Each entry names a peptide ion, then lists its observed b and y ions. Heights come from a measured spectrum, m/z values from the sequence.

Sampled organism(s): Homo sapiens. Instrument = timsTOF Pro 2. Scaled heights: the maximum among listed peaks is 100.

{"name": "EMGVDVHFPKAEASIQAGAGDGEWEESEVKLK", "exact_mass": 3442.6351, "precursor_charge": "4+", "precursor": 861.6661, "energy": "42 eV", "msms": [[388.292,63,"y3"],[487.360,44,"y4"],[532.207,35,"b5"],[606.298,81,"b11²⁺"],[616.403,56,"y5"],[631.276,55,"b6"],[670.819,100,"b12²⁺"],[703.435,61,"y6"],[753.360,67,"y13²⁺"],[768.334,88,"b7"],[788.878,71,"y14²⁺"],[806.395,68,"b15²⁺"],[817.389,69,"y15²⁺"],[832.477,40,"y7"],[852.907,56,"y16²⁺"],[915.403,60,"b8"],[934.454,47,"b18²⁺"],[961.520,89,"y8"],[973.479,63,"y18²⁺"],[1016.995,59,"y19²⁺"],[1084.507,69,"b22²⁺"],[1140.551,44,"b10"],[1147.599,53,"y9"],[1149.029,77,"b23²⁺"],[1211.588,52,"b11"],[1333.663,54,"y11"],[1338.661,40,"y25²⁺"],[1505.712,48,"y13"],[1592.730,70,"b30²⁺"],[1633.770,39,"y15"]]}

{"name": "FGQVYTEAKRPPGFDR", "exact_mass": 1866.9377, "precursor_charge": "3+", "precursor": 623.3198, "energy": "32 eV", "msms": [[333.156,57,"b3"],[432.224,73,"b4"],[486.772,50,"y8²⁺"],[522.291,100,"y9²⁺"],[586.812,75,"y10²⁺"],[590.809,60,"b10²⁺"],[595.287,53,"b5"],[637.336,71,"y11²⁺"],[688.341,36,"y6"],[696.335,30,"b6"],[718.868,71,"y12²⁺"],[768.402,69,"y13²⁺"],[832.431,49,"y14²⁺"],[847.420,63,"b15²⁺"],[860.942,70,"y15²⁺"],[1043.574,41,"y9"]]}

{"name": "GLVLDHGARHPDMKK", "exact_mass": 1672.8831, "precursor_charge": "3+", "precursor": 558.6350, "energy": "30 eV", "msms": [[270.181,17,"b3"],[275.208,32,"y2"],[383.265,25,"b4"],[406.248,33,"y3"],[456.248,27,"y7²⁺"],[460.259,23,"b9²⁺"],[498.292,19,"b5"],[520.277,26,"y9²⁺"],[521.275,100,"y4"],[577.315,15,"b11²⁺"],[588.806,44,"y10²⁺"],[618.328,20,"y5"],[634.828,34,"b12²⁺"],[635.351,46,"b6"],[646.320,58,"y11²⁺"],[692.373,22,"b7"],[700.349,23,"b13²⁺"],[702.862,42,"y12²⁺"],[752.396,56,"y13²⁺"],[764.396,22,"b14²⁺"],[911.488,19,"y7"],[919.511,7,"b9"],[982.525,3,"y8"],[1039.547,17,"y9"],[1056.570,19,"b10"],[1176.605,10,"y10"]]}